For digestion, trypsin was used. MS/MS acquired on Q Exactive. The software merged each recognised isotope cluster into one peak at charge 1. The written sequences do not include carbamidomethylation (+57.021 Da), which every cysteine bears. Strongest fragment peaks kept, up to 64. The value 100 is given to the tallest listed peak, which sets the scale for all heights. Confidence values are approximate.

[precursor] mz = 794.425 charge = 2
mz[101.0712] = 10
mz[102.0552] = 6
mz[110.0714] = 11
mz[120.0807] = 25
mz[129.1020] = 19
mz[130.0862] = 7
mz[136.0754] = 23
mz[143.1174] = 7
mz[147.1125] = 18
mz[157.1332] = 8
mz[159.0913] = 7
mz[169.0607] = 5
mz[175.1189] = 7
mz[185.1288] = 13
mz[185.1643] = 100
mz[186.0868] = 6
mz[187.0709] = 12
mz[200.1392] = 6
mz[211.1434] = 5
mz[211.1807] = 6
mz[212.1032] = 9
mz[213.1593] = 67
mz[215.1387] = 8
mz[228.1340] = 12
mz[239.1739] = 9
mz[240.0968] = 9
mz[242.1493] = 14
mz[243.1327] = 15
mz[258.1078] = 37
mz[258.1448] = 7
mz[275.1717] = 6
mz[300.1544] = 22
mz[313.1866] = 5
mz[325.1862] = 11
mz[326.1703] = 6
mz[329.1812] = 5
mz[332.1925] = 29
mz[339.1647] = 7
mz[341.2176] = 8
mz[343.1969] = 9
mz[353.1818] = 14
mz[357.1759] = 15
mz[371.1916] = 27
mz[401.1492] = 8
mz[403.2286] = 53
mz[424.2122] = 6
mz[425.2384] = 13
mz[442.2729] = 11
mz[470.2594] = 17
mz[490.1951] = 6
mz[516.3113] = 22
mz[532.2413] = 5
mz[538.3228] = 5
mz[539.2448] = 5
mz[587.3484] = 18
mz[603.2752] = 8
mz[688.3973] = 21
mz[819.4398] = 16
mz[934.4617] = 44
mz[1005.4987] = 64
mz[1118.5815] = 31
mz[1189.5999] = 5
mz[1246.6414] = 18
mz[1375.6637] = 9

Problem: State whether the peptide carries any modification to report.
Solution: Negative.

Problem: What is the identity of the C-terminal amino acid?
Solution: Lysine (K).

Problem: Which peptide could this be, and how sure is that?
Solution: VLEGALADMTAIAGQK
Posterior probability: 99%

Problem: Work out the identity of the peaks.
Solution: imm(Q) (101.0712) | imm(E) (102.0552) | y1-H2O (129.1020) | y1-NH3 (130.0862) | y1 (147.1125) | int(AL-CO) (157.1332) | int(EG-H2O) (169.0607) | int(AL) (185.1288) | a2 (185.1643) | int(GQ) (186.0868) | int(EG) (187.0709) | b2 (213.1593) | int(LE-CO) (215.1387) | int(EGA-H2O) (240.0968) | int(GAL) (242.1493) | int(LE) (243.1327) | int(EGA) (258.1078) | y2-NH3 (258.1448) | y2 (275.1717) | int(LEG) (300.1544) | int(GALA) (313.1866) | y3 (332.1925) | int(LEGA) (371.1916) | y4 (403.2286) | b5 (470.2594) | y5 (516.3113) | y6 (587.3484) | y7 (688.3973) | y8 (819.4398) | y9 (934.4617) | y10 (1005.4987) | y11 (1118.5815) | y13 (1246.6414)

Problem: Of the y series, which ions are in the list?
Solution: y1, y2, y3, y4, y5, y6, y7, y8, y9, y10, y11 and y13.